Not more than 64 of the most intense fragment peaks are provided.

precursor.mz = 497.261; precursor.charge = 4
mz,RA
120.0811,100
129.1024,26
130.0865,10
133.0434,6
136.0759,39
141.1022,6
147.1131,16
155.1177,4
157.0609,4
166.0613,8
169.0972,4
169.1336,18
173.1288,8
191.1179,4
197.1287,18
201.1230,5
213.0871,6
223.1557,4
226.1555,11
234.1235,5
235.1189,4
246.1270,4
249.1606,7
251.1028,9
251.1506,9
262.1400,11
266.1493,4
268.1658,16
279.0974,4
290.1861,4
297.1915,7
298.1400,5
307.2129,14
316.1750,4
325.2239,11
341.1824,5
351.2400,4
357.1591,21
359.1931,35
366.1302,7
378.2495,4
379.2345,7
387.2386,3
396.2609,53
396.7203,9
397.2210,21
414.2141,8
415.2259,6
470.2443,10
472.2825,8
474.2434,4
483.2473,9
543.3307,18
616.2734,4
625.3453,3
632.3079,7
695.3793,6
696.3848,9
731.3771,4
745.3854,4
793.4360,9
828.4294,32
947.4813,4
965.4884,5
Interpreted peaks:
- imm(F), 120.08
- y1-H2O+, 129.10
- y1-NH3+, 130.09
- imm(C(cam)), 133.04
- imm(Y), 136.08
- y1+, 147.11
- int PV-CO, 169.13
- int PV, 197.13
- int PD, 213.09
- int IH-CO, 223.16
- b2+, 226.16
- int HP, 235.12
- int DY-CO, 251.10
- int IH, 251.15
- y2+, 262.14
- int PVA, 268.17
- int DY, 279.10
- b3-H2O+, 307.21
- b3+, 325.22
- y3-H2O+, 341.18
- int PVC[Carbamidomethyl], 357.16
- y3+, 359.19
- int SDY, 366.13
- b4-H2O+, 378.25
- b4-NH3+, 379.23
- b4+, 396.26
- int YIH, 414.21
- int PVC[Carbamidomethyl]L, 470.24
- y8-H2O++, 474.24
- y8++, 483.25
- b5+, 543.33
- y5+, 632.31
- y6+, 731.38
- b7+, 745.39
- y7+, 828.43
- y8-H2O+, 947.48
- y8+, 965.49
Sequences that fit:
1) KPVAFSDYIHPVC[Carbamidomethyl]LPDK (confidence 0.99)
Chemical formula: C92H140N22O25S
Calculated mass: 1985.0081 Da
Explained intensity: 78%
Cleavages seen: 12 of 16
Residues whose order the peaks leave open: K1-P2, S6-D7, Y8-I9, C13-L14

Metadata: The proteins underwent trypsin digestion. Spectra were acquired by HCD fragmentation; the instrument was Q Exactive.